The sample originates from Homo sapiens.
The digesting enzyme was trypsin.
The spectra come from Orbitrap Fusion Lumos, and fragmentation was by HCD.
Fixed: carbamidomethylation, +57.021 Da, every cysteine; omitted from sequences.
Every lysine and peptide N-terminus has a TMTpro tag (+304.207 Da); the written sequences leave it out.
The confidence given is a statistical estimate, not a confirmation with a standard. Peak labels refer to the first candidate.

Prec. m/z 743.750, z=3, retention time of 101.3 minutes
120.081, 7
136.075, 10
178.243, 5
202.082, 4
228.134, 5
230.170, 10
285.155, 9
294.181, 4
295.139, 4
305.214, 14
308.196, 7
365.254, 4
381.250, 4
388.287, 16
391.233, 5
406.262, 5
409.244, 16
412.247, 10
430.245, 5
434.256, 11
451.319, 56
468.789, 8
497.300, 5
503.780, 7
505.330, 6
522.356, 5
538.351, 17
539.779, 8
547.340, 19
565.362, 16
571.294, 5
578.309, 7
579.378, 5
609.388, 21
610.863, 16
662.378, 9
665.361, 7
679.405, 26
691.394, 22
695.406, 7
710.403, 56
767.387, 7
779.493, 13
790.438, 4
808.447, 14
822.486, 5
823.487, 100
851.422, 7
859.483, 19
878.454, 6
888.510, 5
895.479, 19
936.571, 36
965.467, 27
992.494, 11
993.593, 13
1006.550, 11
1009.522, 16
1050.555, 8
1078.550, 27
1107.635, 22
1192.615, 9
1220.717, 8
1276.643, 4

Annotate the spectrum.
* 823.487 = b4
* 710.403 = b3
* 451.319 = y1
* 936.571 = b5
* 679.405 = y3
* 1107.635 = b7
* 895.479 = y5
* 547.340 = b2
* 1009.522 = y6
* 565.362 = y2
* 305.214 = whole tag
* 808.447 = y4
* 993.593 = b6
* 434.256 = b1
* 992.494 = y6-NH3
* 136.075 = immonium Y
* 662.378 = y3-NH3
* 285.155 = int IGN
* 1220.717 = b8
* 878.454 = y5-NH3
* 228.134 = int NL
* 406.262 = a1
* 1276.643 = y9-NH3
* 790.438 = y4-H2O
* 202.082 = int NS

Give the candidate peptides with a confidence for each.
1. ELYLIGNLNSENNK (prob. 99%)

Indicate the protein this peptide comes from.
Volume-regulated anion channel subunit LRRC8D (LRRC8D, Q7L1W4), residues 564 to 577.

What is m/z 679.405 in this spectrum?
The signal at m/z 679.405 is annotated y3: the last 3 residues (NNK), charge 1+.